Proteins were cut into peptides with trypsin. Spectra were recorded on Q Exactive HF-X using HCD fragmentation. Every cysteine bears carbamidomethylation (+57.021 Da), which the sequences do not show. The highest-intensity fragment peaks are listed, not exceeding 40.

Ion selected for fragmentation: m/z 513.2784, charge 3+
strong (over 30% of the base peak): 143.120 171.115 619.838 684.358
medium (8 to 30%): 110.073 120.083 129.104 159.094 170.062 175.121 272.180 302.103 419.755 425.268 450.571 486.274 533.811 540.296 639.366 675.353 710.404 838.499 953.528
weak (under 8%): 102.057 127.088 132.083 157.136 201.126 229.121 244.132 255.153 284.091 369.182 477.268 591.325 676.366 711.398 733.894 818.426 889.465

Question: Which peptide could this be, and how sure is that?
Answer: {"AVEGDIDKAVDHLR": 0.99}

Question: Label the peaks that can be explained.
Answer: 102.057 = imm. E | 110.073 = imm. H | 143.120 = a2+ | 171.115 = b2+ | 175.121 = y1+ | 201.126 = internal VE-CO | 229.121 = internal VE | 244.132 = internal DK | 284.091 = internal EGD-H2O | 302.103 = internal EGD | 419.755 = y7++ | 425.268 = y3+ | 477.268 = y8++ | 533.811 = y9++ | 540.296 = y4+ | 591.325 = y10++ | 619.838 = y11++ | 639.366 = y5+ | 675.353 = y12-H2O++ | 684.358 = y12++ | 710.404 = y6+ | 733.894 = y13++ | 838.499 = y7+ | 953.528 = y8+

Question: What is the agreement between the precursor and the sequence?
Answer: The error is +15.4 ppm relative to the theoretical m/z of 513.2705.

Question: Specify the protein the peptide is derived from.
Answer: Elongation factor Ts (tsf, A0AAW8RBL8, Carnobacterium divergens), residues 29 to 42 (other genes whose proteins hold it: 1).

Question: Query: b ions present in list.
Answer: b2.

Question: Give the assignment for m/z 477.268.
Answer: The m/z 477.268 peak is y8++, meaning the last 8 residues (DKAVDHLR), charge 2+.